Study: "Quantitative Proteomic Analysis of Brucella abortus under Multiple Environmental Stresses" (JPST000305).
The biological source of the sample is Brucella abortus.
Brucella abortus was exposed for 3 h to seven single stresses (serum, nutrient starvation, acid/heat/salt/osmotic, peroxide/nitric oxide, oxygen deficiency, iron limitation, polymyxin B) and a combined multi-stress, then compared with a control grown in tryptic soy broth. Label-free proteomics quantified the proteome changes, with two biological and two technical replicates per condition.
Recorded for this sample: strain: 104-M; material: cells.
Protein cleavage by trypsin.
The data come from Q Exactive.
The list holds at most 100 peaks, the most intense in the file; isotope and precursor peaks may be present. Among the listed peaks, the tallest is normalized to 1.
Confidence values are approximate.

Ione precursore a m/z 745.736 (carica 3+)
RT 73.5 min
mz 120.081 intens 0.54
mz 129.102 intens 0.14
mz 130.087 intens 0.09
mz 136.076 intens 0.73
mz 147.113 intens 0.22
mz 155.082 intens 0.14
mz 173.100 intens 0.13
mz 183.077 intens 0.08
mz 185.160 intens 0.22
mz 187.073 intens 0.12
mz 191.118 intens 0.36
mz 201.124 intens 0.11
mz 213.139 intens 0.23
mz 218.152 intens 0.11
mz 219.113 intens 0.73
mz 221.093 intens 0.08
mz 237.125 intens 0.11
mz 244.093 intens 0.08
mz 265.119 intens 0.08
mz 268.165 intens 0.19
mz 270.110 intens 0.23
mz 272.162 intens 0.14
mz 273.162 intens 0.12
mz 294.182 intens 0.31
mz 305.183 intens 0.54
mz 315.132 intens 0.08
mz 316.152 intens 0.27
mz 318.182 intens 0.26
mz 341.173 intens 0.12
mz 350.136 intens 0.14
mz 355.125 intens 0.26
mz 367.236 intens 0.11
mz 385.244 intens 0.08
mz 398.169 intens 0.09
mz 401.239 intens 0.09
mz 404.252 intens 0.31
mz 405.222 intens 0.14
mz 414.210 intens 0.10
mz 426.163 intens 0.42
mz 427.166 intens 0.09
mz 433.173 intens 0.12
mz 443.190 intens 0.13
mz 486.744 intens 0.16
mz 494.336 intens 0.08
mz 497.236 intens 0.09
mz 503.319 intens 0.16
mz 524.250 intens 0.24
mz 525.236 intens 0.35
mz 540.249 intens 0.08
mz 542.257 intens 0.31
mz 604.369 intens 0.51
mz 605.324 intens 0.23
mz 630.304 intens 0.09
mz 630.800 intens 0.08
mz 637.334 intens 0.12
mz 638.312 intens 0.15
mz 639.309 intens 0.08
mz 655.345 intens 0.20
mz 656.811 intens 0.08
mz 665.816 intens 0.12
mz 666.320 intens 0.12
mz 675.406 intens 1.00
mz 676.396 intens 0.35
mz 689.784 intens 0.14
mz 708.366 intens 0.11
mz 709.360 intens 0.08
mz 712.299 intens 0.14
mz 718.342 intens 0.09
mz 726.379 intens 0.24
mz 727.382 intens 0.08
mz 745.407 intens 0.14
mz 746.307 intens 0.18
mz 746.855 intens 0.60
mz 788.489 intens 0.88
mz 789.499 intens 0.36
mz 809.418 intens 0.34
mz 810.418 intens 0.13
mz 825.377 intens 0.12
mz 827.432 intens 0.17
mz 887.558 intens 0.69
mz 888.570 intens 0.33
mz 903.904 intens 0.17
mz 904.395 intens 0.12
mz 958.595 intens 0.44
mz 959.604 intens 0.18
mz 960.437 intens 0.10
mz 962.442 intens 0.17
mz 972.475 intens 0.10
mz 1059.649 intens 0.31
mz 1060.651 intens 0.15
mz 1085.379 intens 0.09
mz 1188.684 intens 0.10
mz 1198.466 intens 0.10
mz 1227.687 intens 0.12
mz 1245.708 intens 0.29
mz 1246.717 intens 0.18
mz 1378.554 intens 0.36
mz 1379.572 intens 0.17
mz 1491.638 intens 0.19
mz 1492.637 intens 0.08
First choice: QADGAVLATYGETAVLATVVSAK
Chance of being right: 0.99
Calculated mass: 2234.1794 Da | Bond coverage: 19 of 22 | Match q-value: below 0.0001 | From protein: Polyribonucleotide nucleotidyltransferase (pnp, Q57A96) | Protein positions: 26-48 | Protein's organism: Brucella abortus | Neutral mass: 2234.186 Da | Stretches of unproven order: Q1-D3, G4-A5
Peaks accounted for:
147.113 y1
218.152 y2
305.183 y3
404.252 y4
503.319 y5
604.369 y6
675.406 y7
788.489 y8
887.558 y9
958.595 y10
1059.649 y11
1188.684 y12
1245.708 y13
315.132 b3
443.190 b5
542.257 b6
655.345 b7
726.379 b8
827.432 b9
129.102 y1-18
130.087 y1-17
201.124 y2-17
1227.687 y13-18
183.077 b2-17
355.125 b4-17
426.163 b5-17
524.250 b6-18
525.236 b6-17
637.334 b7-18
638.312 b7-17
708.366 b8-18
709.360 b8-17
809.418 b9-18
972.475 b10-18
187.073 AD internal
221.093 YG internal
237.125 TY-28 internal
244.093 ADG internal
265.119 TY internal
272.162 TAV internal
350.136 YGE internal
385.244 VLAT internal
136.076 immonium Y
427.166 b5-17 M+1
727.382 b8 M+1
789.499 y8 M+1
810.418 b9-18 M+1
959.604 y10 M+1
1060.651 y11 M+1
1246.717 y13 M+1
Probably mixed in: FAVLSDILGDEDHLGDMDFK (3+, m/z 746.35): b2 219.113, y2 294.182, b3 318.182, y4 540.249, y6 712.299, y7 825.377, y8 962.442, y12 1378.554, y13 1491.638